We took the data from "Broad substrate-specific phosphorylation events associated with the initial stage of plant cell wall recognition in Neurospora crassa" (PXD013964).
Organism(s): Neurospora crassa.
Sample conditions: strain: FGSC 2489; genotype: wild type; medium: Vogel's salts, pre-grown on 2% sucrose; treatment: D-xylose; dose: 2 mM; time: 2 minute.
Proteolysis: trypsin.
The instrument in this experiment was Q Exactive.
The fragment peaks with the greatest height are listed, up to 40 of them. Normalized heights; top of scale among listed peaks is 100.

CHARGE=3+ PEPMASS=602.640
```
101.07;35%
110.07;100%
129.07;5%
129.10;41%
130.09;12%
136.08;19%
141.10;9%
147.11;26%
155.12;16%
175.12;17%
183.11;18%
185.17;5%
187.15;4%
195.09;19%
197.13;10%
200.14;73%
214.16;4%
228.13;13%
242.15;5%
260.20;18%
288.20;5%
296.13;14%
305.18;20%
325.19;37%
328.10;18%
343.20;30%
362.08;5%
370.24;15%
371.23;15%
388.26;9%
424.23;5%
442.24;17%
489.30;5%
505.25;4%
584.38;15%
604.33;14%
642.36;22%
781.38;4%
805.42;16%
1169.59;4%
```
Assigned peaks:
ion	m/z
y1	147.11
y3	305.18
y4	442.24
y6	642.36
y7	805.42
y10	1169.59
b2	228.13
y1-18	129.10
y1-17	130.09
y4-18	424.23
y14-17^2	781.38
a2	200.14
int GH	195.09
immonium H	110.07
immonium Y	136.08
First choice: NLNGHTINHYSIHGTK, probability 0.90
Elemental formula: C78H120N26O24
Share of listed intensity explained: 54%
Cleavages seen: 7 of 15
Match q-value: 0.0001
Protein match: Methionine aminopeptidase 2 (B7H23.090, Q7S7L7)
Position in protein: 286-301
Precursor neutral mass: 1804.898 Da